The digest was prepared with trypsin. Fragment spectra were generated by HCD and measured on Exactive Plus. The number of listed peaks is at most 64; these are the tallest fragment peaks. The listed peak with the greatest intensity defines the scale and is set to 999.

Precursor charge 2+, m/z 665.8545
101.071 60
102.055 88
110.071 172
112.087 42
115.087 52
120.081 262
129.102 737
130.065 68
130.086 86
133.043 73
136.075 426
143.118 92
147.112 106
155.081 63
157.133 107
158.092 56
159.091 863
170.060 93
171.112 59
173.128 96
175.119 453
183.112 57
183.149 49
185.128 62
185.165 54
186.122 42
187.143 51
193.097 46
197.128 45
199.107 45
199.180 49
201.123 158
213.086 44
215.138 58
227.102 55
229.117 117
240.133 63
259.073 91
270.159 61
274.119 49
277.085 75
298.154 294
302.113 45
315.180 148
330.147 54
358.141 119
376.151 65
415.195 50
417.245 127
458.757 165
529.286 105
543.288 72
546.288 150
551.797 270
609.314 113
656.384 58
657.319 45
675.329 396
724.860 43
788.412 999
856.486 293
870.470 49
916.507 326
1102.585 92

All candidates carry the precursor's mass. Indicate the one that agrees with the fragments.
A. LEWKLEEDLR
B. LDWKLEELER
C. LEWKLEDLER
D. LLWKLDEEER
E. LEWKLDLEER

Select B (LDWKLEELER).

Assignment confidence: secure, 99%
Fragment assignments: immonium E = 102.055; immonium R-NH3 = 112.087; y1-NH3 = 158.092; immonium W = 159.091; y1 = 175.119; a2 = 201.123; b2 = 229.117; internal DW-CO = 274.119; internal DW = 302.113; internal WK = 315.180; b3 = 415.195; y3 = 417.245; y7++ = 458.757; b4 = 543.288; y4 = 546.288; y8++ = 551.797; y9++ = 609.314; y5-H2O = 657.319; y5 = 675.329; y6 = 788.412; y7 = 916.507; y8 = 1102.585